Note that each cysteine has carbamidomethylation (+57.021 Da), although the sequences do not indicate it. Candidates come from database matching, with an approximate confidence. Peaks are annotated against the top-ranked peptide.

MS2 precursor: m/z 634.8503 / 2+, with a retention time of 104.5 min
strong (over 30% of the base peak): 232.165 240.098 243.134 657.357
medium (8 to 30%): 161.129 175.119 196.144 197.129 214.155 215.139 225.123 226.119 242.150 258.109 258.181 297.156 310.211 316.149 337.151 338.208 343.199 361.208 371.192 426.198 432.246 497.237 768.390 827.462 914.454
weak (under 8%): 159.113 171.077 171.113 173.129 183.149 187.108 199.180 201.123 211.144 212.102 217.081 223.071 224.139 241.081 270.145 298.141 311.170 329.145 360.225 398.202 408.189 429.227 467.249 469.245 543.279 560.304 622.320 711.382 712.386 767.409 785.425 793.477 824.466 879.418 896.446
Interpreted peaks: -
Suggested sequence: not identified

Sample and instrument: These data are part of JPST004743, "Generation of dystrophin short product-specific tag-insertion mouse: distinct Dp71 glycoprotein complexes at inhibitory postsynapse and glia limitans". Biological source: Mus musculus. Digestion enzyme: trypsin. MS instrument: Q Exactive | fragmentation: HCD.